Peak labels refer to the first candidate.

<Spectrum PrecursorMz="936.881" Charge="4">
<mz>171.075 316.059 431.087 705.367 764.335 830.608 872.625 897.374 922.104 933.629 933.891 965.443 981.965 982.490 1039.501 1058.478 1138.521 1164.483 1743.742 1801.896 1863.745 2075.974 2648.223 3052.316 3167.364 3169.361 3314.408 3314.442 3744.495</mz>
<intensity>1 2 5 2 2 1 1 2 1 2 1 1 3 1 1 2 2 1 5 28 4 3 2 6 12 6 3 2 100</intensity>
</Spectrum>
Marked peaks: 316.059 -> b3+ | 431.087 -> b4+ | 705.367 -> y6+ | 1138.521 -> y19++ | 1743.742 -> y29++ | 1801.896 -> y15+ | 2075.974 -> y17+ | 2648.223 -> y22+ | 3052.316 -> y25+ | 3167.364 -> y26+ | 3314.442 -> y27+ | 3744.495 -> p+
Rank 1: C(pyrocam)DGDFDC(cam)EDRTDEANC(cam)PTKRPEEVC(cam)GPTQFR
Confidence: 0.40
Runners-up: none of these, probability 0.60
Measured neutral mass: 3743.495 Da

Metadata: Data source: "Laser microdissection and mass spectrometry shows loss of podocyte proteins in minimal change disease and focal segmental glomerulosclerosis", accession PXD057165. The analysed material came from Homo sapiens. Sample details: material: kidney glomeruli (laser-microdissected, FFPE biopsy); clinical group: membranous nephropathy. The proteins had been digested by trypsin. Tandem mass spectra were obtained on Q Exactive.